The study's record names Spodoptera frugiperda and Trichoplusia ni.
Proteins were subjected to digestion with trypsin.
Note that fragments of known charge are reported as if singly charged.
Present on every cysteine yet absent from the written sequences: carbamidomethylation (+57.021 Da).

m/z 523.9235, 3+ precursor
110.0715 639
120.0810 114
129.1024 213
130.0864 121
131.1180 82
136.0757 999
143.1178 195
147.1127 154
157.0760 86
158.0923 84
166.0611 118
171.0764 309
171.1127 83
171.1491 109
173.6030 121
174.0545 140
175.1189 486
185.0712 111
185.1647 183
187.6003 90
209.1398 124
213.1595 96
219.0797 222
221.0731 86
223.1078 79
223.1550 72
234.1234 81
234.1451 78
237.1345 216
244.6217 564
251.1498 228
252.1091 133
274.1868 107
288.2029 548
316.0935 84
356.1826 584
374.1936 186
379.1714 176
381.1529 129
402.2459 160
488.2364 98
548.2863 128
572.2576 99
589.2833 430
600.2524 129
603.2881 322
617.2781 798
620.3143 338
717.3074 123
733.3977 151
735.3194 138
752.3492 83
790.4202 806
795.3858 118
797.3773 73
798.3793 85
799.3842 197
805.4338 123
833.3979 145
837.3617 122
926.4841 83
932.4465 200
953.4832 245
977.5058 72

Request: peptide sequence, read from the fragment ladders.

At charge 3+, a precursor m/z of 523.9235 gives a neutral mass of 1568.749 Da.

y ions: C-terminus first, starting mass water plus a proton (19.018):
y1 175.1189: +156.1011 = R
y2 288.2029: +113.0840 = L/I
y3 402.2459: +114.0430 = N
y ion 620.3143: +218.0684 = a gap that may be A + M(+15.99), or M + S (this step gives no order)
y ion 733.3977: +113.0834 = L/I
y ion 790.4202: +57.0225 = G
y ion 953.4832: +163.0630 = Y
Whole peptide (MH+) minus the last y ion: 616.27 = unidentified residues

b ions, from the N-terminus, starting at a proton (1.007):
b2 237.1345: +236.1272 = a gap that may be H + V (this step gives no order)
b3 374.1936: +137.0591 = H
b4 488.2364: +114.0428 = N
b5 617.2781: +129.0417 = E
b7 837.3617: +220.0836 = a gap that may be G + Y (this step gives no order)

These singly charged ions give only part of the sequence: [236.1272]HNEYGL[218.0684]NLR. Each L may be isoleucine.

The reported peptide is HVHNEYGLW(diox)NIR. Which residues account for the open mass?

HV weighs 236.127, for the gap of 236.1272.
W(diox) weighs 218.069, for the gap of 218.0684.
The whole peptide comes to 1568.748 Da, against 1568.749 measured.

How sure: 0.90
Fragment ions: 175.1189 [y1 +R]; 288.2029 [y2 +I]; 402.2459 [y3 +N]; 620.3143 [y4 +W(diox)]; 733.3977 [y5 +L]; 790.4202 [y6 +G]; 953.4832 [y7 +Y]; 237.1345 [b2 +HV]; 374.1936 [b3 +H]; 187.6003 [b3++]; 488.2364 [b4 +N]; 244.6217 [b4++]; 617.2781 [b5 +E]; 837.3617 [b7 +YG]; 158.0923 [y1-NH3]; 603.2881 [y4-NH3]; 356.1826 [b3-H2O]; 600.2524 [b5-NH3]; 209.1398 [a2]; 589.2833 [a5]; 143.1178 [int GL-CO]; 171.1127 [int GL]; 252.1091 [int HN]; 381.1529 [int HNE]; 110.0715 [Imm-H]; 136.0757 [Imm-Y]